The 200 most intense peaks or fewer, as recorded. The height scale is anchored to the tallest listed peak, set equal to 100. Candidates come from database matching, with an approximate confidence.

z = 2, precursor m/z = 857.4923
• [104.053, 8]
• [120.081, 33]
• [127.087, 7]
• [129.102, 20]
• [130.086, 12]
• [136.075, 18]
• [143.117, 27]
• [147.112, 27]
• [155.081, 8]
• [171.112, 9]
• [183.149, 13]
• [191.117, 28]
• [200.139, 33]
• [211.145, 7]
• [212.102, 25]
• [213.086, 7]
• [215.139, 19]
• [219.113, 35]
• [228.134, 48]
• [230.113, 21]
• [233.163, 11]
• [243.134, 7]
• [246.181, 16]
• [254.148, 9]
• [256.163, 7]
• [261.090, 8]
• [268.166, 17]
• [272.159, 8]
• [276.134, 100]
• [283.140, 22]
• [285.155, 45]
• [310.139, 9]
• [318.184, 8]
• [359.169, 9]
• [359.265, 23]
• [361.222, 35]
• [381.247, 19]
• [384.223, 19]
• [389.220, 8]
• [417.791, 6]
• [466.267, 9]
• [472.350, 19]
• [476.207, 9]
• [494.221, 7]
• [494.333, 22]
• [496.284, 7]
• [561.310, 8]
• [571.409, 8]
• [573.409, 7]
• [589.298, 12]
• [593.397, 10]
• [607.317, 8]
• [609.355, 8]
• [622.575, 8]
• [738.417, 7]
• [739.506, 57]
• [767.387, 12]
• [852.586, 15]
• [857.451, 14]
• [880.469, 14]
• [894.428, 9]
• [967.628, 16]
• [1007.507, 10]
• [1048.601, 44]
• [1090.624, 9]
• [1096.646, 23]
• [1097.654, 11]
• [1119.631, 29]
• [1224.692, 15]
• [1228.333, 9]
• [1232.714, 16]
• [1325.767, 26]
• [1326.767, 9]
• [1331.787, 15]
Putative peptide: AFGITQEDLPAVIIVK
Assignment confidence: confident, 99%
Modifications: none
Precursor error: -0.7 ppm
Explained intensity: 46%
Protein: Thioredoxin domain-containing protein (H312_00108, A0A059F5H7)
Position in protein: 238-253
Observed mass: 1712.970 Da
What each peak is:
276.13	b(3)
739.51	y(7)
219.11	b(2)
361.22	a(4)
120.08	imm F
191.12	a(2)
147.11	y(1)
1325.77	y(12)
359.27	y(3)
1096.65	y(10)
494.33	internal PAVII
129.10	y(1)-H2O
381.25	internal LPAV
472.35	y(4)
268.17	internal PAV
246.18	y(2)
967.63	y(9)
852.59	y(8)
130.09	y(1)-NH3
1097.65	y(10) isotope
254.15	internal GIT-H2O
1326.77	y(12) isotope
571.41	y(5)
272.16	internal GIT
389.22	b(4)

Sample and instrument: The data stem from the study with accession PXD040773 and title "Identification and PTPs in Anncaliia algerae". This sample is of Anncaliia algerae origin. The sample: material: purified polar tubes from germinated spores; extract: sequential extract: 2.5% SDS, then 2.5% SDS with 100 mM DTT. Enzyme: trypsin. The fragmentation method was HCD, and the measurements were made on Q Exactive HF.